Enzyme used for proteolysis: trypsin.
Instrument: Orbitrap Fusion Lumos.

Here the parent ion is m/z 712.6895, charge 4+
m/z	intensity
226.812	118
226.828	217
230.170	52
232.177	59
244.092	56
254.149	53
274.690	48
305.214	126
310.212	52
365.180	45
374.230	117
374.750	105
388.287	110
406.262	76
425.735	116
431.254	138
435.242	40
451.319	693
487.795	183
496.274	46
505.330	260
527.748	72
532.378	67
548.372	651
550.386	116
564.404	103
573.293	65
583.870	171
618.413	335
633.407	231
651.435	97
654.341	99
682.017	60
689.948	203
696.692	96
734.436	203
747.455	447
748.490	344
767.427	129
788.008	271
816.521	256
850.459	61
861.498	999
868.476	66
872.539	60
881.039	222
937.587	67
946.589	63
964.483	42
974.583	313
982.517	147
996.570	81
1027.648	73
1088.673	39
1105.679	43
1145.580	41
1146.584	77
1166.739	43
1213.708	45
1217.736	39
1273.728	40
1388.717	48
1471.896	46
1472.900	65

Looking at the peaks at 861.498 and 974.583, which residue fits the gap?
For a gap of 113.085, the match is leucine or isoleucine (L/I), with residue mass 113.084.

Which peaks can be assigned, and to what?
244.092 (internal-EN), 254.149 (internal-GPV), 274.690 (y(2)^2), 305.214 (whole tag), 310.212 (internal-PVI), 406.262 (b(1)), 451.319 (y(1)), 505.330 (b(2)), 532.378 (internal-VK(tmtpro)), 548.372 (y(2)), 583.870 (y(5)^2), 618.413 (b(3)), 633.407 (y(6)^2), 689.948 (y(7)^2), 734.436 (y(4)), 747.455 (b(4)), 788.008 (y(9)^2), 816.521 (y(10)^2), 861.498 (b(5)), 881.039 (y(11)^2), 937.587 (y(12)^2), 946.589 (a(6)), 974.583 (b(6)), 1166.739 (y(5)), 1273.728 (b(9))

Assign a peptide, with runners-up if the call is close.
(tmtpro)-TVLENIIEGPVIVK(tmtpro)GEPK(tmtpro), secure, 99%
Likely also present: (tmtpro)-FDSITNYLEPSIK(tmtpro) (3+, m/z 712.40): 564.404 (y(2)), 651.435 (y(3)), 654.341 (b(3)), 748.490 (y(4)), 767.427 (b(4)), 868.476 (b(5)), 982.517 (b(6)), 1145.580 (b(7))